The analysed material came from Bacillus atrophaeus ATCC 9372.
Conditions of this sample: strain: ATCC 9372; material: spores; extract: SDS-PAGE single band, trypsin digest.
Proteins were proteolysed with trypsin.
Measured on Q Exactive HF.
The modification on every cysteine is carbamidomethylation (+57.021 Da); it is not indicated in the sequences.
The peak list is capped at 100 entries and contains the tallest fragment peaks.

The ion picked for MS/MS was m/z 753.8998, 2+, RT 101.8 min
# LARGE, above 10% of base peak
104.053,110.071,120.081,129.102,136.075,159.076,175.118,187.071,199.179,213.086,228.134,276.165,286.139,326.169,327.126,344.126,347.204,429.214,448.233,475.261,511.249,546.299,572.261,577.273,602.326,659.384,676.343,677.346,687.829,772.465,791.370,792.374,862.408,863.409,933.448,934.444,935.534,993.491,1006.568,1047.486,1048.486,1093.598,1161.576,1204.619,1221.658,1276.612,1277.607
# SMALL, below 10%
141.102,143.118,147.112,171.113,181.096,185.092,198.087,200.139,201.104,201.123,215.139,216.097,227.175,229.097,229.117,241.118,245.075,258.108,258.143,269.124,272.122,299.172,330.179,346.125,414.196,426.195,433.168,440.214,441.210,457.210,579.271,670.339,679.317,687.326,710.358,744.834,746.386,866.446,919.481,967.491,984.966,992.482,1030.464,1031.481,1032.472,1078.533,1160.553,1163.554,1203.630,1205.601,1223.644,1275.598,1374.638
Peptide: DAVQSAYLLAQATR (almost certain)
Modified residues: none | Molecular formula: C65H107N19O22 | Theoretical neutral mass: 1505.7838 Da | Precursor mass error: +0.8 ppm | Intensity explained: 46% | Bonds covered: 12 of 13 | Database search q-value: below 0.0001 | Organism: Bacillus atrophaeus | Observed mass: 1505.785 Da | Order not shown by the fragments: D1-A2
Peak identities:
imm Y 136.08
internal-AV-CO 143.12
a2 159.08
internal-AV 171.11
y1 175.12
b2 187.07
internal-QS-H2O 198.09
internal-LL-CO 199.18
internal-VQ-CO 200.14
internal-QS 216.10
internal-LL 227.18
internal-VQ 228.13
a3 258.14
y2 276.17
b3 286.14
internal-AVQ 299.17
y3-NH3 330.18
y3 347.20
b4 414.20
y4 475.26
y5 546.30
b6 572.26
y11-H2O^2 602.33
y6 659.38
y7 772.47
y8 935.53
y9 1006.57
y10 1093.60
y11-H2O 1203.63
y11-NH3 1204.62
y11 1221.66
Probable second peptide in the scan: MPDLNAADVEAAMR, 2+, precursor 752.35. Ions: b3 344.13, y4 448.23, b4 457.21, y5 577.27, y6 676.34, y7 791.37, y8 862.41, y9 933.45, y10 1047.49, y12 1275.60